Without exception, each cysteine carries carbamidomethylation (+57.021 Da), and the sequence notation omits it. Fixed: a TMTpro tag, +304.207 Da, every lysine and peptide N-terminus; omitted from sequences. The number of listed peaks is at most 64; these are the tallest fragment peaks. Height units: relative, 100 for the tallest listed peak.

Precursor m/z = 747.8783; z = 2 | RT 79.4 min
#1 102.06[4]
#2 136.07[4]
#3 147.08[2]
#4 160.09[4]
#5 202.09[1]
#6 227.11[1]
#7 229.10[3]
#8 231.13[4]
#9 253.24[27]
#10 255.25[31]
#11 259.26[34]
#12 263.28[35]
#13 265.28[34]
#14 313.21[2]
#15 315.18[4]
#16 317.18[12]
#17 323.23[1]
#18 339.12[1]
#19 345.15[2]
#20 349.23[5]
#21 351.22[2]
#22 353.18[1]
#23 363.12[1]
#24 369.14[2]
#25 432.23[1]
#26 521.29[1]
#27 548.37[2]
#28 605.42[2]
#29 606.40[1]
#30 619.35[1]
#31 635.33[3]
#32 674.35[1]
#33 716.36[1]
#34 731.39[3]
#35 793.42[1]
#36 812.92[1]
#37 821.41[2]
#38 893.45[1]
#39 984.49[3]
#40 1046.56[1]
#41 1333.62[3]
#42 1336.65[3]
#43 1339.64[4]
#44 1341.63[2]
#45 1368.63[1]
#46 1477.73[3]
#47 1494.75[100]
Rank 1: ESNWLEEQR
Confidence: 0.90
Precursor mass error: -1.0 ppm | Intensity explained: 31% | Bond coverage: 4 of 8 | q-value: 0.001
Interpreted peaks: 102.06 is immonium E, 432.23 is y3, 521.29 is b2, 635.33 is b3, 674.35 is y5, 793.42 is a4, 821.41 is b4, 1494.75 is parent

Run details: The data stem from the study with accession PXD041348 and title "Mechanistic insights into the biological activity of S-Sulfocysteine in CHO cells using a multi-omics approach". The analysed material came from Cricetulus griseus. Conditions of this sample: run type: fraction series; strain: CHO-K1 GS; material: cells; extract: tryptic peptides, high pH reversed-phase fraction; fraction: fraction 1. enzyme=trypsin. Data were collected on timsTOF Pro.